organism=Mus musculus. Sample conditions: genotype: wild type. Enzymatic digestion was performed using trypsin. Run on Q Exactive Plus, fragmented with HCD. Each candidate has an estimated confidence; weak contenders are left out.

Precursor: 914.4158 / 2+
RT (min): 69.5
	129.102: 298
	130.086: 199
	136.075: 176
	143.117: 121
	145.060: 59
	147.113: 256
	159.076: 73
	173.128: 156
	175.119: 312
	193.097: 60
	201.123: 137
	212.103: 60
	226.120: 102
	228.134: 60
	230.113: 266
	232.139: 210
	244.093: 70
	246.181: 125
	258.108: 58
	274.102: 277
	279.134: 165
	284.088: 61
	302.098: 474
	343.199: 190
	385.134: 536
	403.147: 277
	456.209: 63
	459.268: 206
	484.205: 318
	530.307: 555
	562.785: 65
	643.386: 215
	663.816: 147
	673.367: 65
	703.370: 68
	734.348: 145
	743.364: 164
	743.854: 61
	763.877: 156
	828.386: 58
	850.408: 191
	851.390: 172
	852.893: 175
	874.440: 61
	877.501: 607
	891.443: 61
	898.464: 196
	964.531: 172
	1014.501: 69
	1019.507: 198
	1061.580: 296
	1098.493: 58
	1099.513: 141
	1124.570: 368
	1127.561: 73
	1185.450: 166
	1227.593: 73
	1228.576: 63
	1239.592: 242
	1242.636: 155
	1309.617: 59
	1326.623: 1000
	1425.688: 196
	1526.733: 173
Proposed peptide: (+57.02)-DETVSDC(+57.02)SPHIANIGR
Confidence: 80%
Other candidates: D(+57.02)ETVSDC(+57.02)SPHIANIGR, 5%
These differ only in where the modification sits.
Protein: F-actin-capping protein subunit beta (Capzb, P47757); Residues: 200-215; Protein's organism: Mus musculus
Assignments for the first candidate: y_12 at 1326.623 | y_8 at 877.501 | y_5 at 530.307 | b_3-H2O at 385.134 | b_2 at 302.098 | y_10 at 1124.570 | b_4-H2O at 484.205 | y_1 at 175.119 | b_3 at 403.147 | a_2 at 274.102 | y_11 at 1239.592 | y_6 at 643.386 | y_2 at 232.139 | y_4 at 459.268 | y_13 at 1425.688 | y_14 at 1526.733 | y_9 at 964.531 | b_10 at 1185.450 | internal-TV-CO at 173.128 | y_14^2+ at 763.877 | y_12^2+ at 663.816 | internal-TV at 201.123 | y_10^2+ at 562.785 | b_2-H2O at 284.088 | internal-NI at 228.134 | a_1 at 145.060 | y_15^2+ at 828.386